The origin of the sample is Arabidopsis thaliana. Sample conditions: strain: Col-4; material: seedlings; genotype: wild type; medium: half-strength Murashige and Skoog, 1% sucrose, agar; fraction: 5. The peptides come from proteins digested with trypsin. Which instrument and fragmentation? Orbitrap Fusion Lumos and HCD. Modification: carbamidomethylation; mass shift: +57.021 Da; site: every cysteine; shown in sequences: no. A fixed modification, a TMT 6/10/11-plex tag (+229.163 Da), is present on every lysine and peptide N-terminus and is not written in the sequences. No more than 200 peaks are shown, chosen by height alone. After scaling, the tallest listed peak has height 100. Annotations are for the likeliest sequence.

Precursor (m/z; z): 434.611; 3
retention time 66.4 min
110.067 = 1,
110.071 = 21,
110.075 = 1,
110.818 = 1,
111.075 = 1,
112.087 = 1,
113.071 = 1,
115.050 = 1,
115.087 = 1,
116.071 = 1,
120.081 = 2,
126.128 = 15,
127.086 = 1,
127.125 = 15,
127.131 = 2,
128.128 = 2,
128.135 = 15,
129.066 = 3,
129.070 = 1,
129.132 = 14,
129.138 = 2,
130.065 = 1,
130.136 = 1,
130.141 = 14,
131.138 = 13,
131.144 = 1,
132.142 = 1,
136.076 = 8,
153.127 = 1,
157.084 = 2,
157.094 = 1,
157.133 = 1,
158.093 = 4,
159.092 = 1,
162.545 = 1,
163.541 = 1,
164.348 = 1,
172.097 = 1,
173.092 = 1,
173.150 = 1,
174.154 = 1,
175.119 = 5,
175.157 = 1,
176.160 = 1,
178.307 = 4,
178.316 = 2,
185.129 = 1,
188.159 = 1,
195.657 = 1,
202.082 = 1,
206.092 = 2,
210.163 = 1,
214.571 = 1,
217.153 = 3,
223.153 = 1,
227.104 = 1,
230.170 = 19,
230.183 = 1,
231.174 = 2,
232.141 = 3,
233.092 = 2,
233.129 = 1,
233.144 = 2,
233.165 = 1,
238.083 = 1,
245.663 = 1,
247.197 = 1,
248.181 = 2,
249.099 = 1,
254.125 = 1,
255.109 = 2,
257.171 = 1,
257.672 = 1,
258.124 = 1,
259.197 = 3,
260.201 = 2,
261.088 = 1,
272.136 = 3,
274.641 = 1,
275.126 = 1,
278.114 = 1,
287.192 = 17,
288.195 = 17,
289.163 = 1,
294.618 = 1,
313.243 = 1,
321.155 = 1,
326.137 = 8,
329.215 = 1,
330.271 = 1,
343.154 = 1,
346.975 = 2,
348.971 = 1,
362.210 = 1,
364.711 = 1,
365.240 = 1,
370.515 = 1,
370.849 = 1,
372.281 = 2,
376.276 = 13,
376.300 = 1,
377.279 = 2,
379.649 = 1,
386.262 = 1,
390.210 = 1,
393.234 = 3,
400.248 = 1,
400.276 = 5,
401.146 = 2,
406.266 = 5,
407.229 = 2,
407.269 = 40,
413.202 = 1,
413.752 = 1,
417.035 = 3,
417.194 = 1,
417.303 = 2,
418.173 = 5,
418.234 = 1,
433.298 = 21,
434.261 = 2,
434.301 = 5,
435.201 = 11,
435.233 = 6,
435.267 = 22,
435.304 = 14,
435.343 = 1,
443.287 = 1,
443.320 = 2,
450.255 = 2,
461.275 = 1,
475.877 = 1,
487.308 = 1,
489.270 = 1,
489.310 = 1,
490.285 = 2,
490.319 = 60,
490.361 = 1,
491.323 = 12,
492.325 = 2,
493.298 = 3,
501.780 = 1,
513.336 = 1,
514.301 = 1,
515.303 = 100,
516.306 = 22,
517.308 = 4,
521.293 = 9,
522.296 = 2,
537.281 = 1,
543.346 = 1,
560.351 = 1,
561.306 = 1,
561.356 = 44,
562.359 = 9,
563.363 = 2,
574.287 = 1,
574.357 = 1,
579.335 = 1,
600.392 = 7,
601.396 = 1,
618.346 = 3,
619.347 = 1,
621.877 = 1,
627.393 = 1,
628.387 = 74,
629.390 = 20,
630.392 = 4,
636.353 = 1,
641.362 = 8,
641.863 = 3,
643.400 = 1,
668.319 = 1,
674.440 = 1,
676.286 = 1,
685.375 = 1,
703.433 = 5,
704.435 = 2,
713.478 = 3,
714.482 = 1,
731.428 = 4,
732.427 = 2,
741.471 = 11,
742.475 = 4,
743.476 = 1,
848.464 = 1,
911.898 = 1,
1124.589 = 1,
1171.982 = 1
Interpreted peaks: y1 376.276, y2(2+) 217.153, y3 490.319, y3(2+) 245.663, y4 561.356, y5 674.440, b1 287.192, b2 400.276, b3 515.303, b4 628.387, b5 741.471, y4-H2O 543.346, a1 259.197, a2 372.281, a3 487.308, a4 600.392, a5 713.478, GG internal 115.050, AG internal 129.066, IA-CO internal 157.133, IA internal 185.129, whole tag 230.170, tag reporter 126.128, tag reporter 127.125, tag reporter 127.131, tag reporter 128.128, tag reporter 128.135, tag reporter 129.132, tag reporter 129.138, tag reporter 130.136, tag reporter 130.141, tag reporter 131.138, tag reporter 131.144, tag reporter M+1 132.142, whole tag M+1 231.174, y1 M+1 377.279, y3 M+1 491.323, y3 M+2 492.325, b3 M+1 516.306, b3 M+2 517.308, y4 M+1 562.359, y4 M+2 563.363, a4 M+1 601.396, b4 M+1 629.390, b4 M+2 630.392, a5 M+1 714.482, b5 M+1 742.475, b5 M+2 743.476
Potential peptides:
1) GIDLIAGGK, 0.99
Modifications: only the fixed ones; Chemical formula: C53[13C]8H106N12[15N]2O16; Monoisotopic mass: 1300.8120 Da; Residues the ladder does not order: none